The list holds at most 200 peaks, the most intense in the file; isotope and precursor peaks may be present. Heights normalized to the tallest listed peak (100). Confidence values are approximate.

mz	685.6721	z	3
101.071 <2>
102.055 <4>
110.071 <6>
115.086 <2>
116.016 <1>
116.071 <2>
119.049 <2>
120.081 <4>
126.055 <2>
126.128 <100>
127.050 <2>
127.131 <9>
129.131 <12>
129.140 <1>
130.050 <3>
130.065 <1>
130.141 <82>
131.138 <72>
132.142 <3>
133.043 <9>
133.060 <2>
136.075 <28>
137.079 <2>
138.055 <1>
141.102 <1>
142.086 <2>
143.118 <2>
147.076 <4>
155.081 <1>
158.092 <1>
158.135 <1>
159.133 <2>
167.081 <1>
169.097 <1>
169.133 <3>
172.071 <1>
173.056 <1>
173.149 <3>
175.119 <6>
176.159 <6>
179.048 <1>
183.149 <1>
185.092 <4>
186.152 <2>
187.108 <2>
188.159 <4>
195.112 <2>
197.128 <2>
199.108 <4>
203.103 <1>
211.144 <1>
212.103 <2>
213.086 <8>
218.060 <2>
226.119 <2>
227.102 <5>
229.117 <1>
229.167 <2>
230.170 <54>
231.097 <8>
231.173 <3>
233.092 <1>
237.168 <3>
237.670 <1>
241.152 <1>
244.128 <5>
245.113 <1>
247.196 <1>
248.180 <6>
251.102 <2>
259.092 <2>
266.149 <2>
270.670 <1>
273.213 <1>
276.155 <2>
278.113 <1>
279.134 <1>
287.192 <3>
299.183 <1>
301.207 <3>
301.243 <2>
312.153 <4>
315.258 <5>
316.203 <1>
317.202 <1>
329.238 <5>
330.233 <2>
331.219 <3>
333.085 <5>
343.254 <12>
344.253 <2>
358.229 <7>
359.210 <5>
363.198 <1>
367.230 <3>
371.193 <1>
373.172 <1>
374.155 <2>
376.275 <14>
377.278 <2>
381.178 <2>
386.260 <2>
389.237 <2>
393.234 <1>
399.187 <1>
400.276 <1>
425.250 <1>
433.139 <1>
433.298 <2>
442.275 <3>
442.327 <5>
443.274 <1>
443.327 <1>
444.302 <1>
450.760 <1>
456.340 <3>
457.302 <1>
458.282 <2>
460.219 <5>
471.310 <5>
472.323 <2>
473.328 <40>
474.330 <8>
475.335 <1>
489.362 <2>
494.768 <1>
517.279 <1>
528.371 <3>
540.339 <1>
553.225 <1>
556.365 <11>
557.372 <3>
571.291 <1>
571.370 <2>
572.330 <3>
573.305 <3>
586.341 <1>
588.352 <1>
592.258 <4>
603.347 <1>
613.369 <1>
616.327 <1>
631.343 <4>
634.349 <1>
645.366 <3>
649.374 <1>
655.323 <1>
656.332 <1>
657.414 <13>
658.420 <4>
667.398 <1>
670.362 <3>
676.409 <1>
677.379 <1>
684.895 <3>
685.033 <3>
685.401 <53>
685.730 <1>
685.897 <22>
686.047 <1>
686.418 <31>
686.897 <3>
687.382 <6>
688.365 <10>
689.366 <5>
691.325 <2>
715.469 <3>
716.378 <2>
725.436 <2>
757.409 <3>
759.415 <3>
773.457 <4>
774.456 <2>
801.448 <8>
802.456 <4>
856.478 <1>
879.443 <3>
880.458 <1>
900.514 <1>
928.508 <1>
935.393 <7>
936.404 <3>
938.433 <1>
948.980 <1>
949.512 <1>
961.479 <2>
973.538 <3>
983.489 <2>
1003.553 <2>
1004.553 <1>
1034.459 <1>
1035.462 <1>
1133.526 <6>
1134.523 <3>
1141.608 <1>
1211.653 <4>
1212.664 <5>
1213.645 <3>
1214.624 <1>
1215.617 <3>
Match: (tmt)-QLC(cam)GLC(cam)GDYNGDPK(tmt) [secure]
Molecular formula: C81[13C]8H141N21[15N]2O28S2
Theoretical neutral mass: 2053.9967 Da
Mass error: -1.1 ppm
Intensity explained: 51%
Bond coverage: 11 of 13
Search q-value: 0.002
Species: Equus caballus
Measured neutral mass: 2053.994 Da
Residues the ladder does not order: G7-D8, N10-G11
Fragment annotation: {"126.128": "tag reporter", "130.141": "tag reporter", "131.138": "tag reporter", "230.170": "cleaved tag", "473.328": "y2", "136.075": "Imm-Y", "376.275": "y1", "129.131": "tag reporter", "688.365": "b4", "133.043": "Imm-C(cam)", "127.131": "tag reporter", "801.448": "b5", "474.330": "y2 isotope", "358.229": "b1", "1133.526": "b8", "471.310": "b2", "333.085": "internal-C(cam)GD", "689.366": "b4 isotope", "631.343": "b3", "802.456": "b5 isotope", "773.457": "a5", "237.168": "y2^2", "231.173": "cleaved tag isotope", "1134.523": "b8 isotope", "759.415": "y5", "132.142": "tag reporter isotope", "961.479": "b6", "330.233": "a1", "137.079": "Imm-Y isotope", "377.278": "y1 isotope", "101.071": "Imm-Q", "774.456": "a5 isotope", "603.347": "a3", "237.670": "y2^2 isotope", "588.352": "y3", "129.140": "tag reporter", "475.335": "y2 2nd isotope"}

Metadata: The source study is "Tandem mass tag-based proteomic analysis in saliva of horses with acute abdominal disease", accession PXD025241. Organism(s): Equus caballus. For digestion, trypsin was used. Which instrument? Q Exactive Plus.